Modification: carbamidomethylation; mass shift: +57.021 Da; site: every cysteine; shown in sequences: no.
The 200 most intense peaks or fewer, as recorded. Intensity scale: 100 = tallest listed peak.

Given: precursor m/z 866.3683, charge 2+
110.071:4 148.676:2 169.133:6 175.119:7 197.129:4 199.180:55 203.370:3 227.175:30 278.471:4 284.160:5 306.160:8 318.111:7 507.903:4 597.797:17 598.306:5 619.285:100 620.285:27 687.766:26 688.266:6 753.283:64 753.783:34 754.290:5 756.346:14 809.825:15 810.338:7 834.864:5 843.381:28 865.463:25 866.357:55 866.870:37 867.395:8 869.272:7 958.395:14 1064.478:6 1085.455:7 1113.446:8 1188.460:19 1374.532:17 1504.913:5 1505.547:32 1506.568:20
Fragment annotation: 619.285 [y5], 753.283 [y13++], 199.180 [a2], 753.783 [y13++ M+1], 1505.547 [y13], 227.175 [b2], 843.381 [y7], 620.285 [y5 M+1], 687.766 [y12++], 1188.460 [y10], 1374.532 [y12], 809.825 [y14++], 756.346 [y6], 958.395 [y8], 306.160 [y2], 1113.446 [b10], 1085.455 [a10], 318.111 [internal MGE], 175.119 [y1], 688.266 [y12++ M+1], 754.290 [y13++ M+2], 110.071 [immonium H]
Possible peptides:
1. IIMGEDDDSHPSEMR: firm
Modified residues: none
Monoisotopic mass: 1730.7240 Da
Share of listed intensity explained: 70%
Cleavages seen: 10 of 14
Protein match: PITH domain-containing protein 1 (PITHD1, Q9GZP4)
Position in protein: 92-106
Order taken from the database: G4-E5, P11-E13

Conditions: Biological source: Homo sapiens. The experiment used HCD for fragmentation.